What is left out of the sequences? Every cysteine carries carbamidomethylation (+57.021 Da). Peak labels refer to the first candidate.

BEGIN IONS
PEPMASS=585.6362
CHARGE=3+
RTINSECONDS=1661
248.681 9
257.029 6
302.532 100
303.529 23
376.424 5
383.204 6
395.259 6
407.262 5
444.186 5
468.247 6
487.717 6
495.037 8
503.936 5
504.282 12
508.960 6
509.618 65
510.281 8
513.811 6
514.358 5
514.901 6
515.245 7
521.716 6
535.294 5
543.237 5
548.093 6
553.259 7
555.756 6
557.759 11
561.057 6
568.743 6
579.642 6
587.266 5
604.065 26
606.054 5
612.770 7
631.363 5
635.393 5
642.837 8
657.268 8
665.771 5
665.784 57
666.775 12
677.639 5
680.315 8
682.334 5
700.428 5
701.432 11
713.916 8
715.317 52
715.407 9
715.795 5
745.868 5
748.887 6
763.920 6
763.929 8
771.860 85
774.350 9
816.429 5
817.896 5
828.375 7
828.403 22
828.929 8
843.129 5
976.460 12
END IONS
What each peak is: y9 (976.46) | y12(2+) +CGH (665.78) | y13(2+) +V (715.32) | y14(2+) +I (771.86) | y15(2+) +L (828.40) | y12-17(2+) (657.27)
Candidates:
* VLIVCGHCGEQQAVGK - 0.90
Mods: only the fixed ones | Molecular formula: C73H123N23O23S2 | Mass error: +15.0 ppm | Matched intensity: 29% | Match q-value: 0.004 | Organism: Candidatus Lokiarchaeum | Neutral mass: 1753.887 Da | Residues the ladder does not order: C5-H7, C8-K16

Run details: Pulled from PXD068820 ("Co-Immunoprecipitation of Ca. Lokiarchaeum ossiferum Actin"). In terms of species, the sample is from Candidatus Lokiarchaeum ossiferum. Recorded for this sample: material: formaldehyde-crosslinked cell lysate; treatment: anti-Lokiactin antibody pull-down; extract: immunoprecipitation, on-bead digest. Cleavage enzyme: trypsin. Acquisition was done on timsTOF HT.